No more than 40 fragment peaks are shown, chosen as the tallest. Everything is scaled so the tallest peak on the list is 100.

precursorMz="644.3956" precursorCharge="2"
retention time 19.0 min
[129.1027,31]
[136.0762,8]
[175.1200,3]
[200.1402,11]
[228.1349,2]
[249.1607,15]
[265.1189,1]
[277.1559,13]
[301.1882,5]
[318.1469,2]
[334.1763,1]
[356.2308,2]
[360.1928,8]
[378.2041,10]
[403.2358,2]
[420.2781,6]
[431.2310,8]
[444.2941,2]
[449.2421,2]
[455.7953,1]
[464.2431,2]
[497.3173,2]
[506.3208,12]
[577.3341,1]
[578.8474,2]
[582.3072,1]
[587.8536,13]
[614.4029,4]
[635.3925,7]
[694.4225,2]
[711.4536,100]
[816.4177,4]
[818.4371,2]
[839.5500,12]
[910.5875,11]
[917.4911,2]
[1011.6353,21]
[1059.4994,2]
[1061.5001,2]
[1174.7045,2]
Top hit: IYTAKPGIVIGR - 99%
Modifications: none
Calculated mass: 1286.7711 Da
Share of listed intensity explained: 84%
Bonds covered: 8 of 11
Protein match: Small ribosomal subunit protein uS3 (rpsC, A0A1M6G884)
Protein positions: 68-79
Neutral mass: 1286.777 Da
Peptide ends: one end was not made by the enzyme
Residues whose order the peaks leave open: G7-I8, V9-G11
Assigned peaks:
[129.1027,31] = ?
[136.0762,8] = imm. Y
[175.1200,3] = y1+
[200.1402,11] = int(AK)
[228.1349,2] = ?
[249.1607,15] = a2+
[265.1189,1] = int(YT)
[277.1559,13] = b2+
[301.1882,5] = int(TAK)
[318.1469,2] = ?
[334.1763,1] = ?
[356.2308,2] = y7++
[360.1928,8] = b3-H2O+
[378.2041,10] = b3+
[403.2358,2] = ?
[420.2781,6] = y8++
[431.2310,8] = b4-H2O+
[444.2941,2] = y4+
[449.2421,2] = b4+
[455.7953,1] = y9++
[464.2431,2] = ?
[497.3173,2] = y10-H2O++
[506.3208,12] = y10++
[577.3341,1] = b5+
[578.8474,2] = y11-H2O++
[582.3072,1] = ?
[587.8536,13] = y11++
[614.4029,4] = y6+
[635.3925,7] = precursor-H2O++
[694.4225,2] = y7-NH3+
[711.4536,100] = y7+
[816.4177,4] = ?
[818.4371,2] = ?
[839.5500,12] = y8+
[910.5875,11] = y9+
[917.4911,2] = ?
[1011.6353,21] = y10+
[1059.4994,2] = ?
[1061.5001,2] = ?
[1174.7045,2] = y11+

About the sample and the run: The sample was sourced from Desulfofundulus sp. TPOSR. Sample details: strain: TPOSR (DSM 110707); genome: GCF_011393055.1; material: cells; treatment: lactate (20 mM) as electron donor; time: mid-exponential phase. Proteolysis: trypsin. The spectra come from Orbitrap Exploris 480, and fragmentation was by HCD.